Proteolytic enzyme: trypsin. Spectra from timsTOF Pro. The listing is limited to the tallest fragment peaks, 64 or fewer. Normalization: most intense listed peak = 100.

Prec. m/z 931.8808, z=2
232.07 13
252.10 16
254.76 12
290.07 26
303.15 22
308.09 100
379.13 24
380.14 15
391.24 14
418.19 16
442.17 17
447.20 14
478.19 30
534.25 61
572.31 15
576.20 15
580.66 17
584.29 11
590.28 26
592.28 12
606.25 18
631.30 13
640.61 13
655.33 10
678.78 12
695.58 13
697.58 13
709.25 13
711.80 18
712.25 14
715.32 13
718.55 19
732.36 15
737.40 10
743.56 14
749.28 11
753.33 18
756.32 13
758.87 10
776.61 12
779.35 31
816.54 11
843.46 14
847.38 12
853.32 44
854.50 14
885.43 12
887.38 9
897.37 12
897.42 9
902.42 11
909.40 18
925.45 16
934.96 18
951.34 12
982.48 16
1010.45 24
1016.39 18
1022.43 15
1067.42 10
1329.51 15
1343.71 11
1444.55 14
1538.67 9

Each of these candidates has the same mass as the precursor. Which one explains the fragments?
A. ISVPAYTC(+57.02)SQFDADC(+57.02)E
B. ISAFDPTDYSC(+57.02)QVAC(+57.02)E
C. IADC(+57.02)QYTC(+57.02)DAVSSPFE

B (ISAFDPTDYSC(+57.02)QVAC(+57.02)E). b and y ions that find a matching peak: 1 for A, 13 for B and 0 for C.

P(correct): 99%
Annotation: 308.09 y2, 379.13 y3, 478.19 y4, 606.25 y5, 853.32 y7, 1016.39 y8, 1329.51 y11, 1444.55 y12, 534.25 b5, 631.30 b6, 732.36 b7, 847.38 b8, 1010.45 b9, 290.07 y2-H2O, 1538.67 b14-NH3, 380.14 internal TDY